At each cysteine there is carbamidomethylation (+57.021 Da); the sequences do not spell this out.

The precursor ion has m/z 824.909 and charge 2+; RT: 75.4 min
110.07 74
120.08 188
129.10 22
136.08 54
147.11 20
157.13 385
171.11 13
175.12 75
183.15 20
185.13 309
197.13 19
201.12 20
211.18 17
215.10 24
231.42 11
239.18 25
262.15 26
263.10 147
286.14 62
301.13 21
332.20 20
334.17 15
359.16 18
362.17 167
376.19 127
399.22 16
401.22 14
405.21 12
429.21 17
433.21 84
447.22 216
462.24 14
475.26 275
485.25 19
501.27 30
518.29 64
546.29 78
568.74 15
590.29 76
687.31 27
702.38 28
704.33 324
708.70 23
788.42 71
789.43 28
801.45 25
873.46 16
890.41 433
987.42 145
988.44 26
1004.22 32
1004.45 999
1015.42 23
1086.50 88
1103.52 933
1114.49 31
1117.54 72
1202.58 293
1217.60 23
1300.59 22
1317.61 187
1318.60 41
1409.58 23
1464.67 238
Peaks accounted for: 1004.45 y8; 1103.52 y9; 890.41 y7; 157.13 a2; 704.33 y6; 185.13 b2; 1202.58 y10; 475.26 y4; 1464.67 y12; 447.22 b4; 120.08 imm. F; 1317.61 y11; 362.17 int FDV; 263.10 int FD; 987.42 y8-NH3; 376.19 y3; 1086.50 y9-NH3; 546.29 b5; 590.29 y5; 175.12 y1; 518.29 a5; 687.31 y6-NH3; 262.15 y2; 215.10 int DV; 1300.59 y11-NH3; 301.13 int NW; 332.20 b3; 359.16 y3-NH3; 429.21 b4-H2O
ID: AIFDVVNWNDVNSR (very high)
Chemical formula: C73H109N21O23
Explained intensity: 85%
Protein: Superoxide dismutase (410082, A0A7M6UW24)
Organism: Apis mellifera
Stretches of unproven order: A1-I2

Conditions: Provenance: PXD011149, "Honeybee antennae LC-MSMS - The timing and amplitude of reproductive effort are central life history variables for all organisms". Species of origin: Apis mellifera. The study asks why honey bees selected for royal jelly production raise far more queens, focusing on sensory differences in nurse bees. Antennal proteomes of nurse bees from unselected Italian bees and royal jelly bees (3 colonies each) were compared by label-free quantification. Nurse bee antennae homogenized in liquid nitrogen, urea/thiourea/CHAPS lysis, trypsin digestion, high pH reversed-phase fractionation into 7 fractions; nano-LC-MS/MS on Q Exactive HF with EASY-nLC 1200; label-free quantification in PEAKS. Enzyme used for proteolysis: trypsin.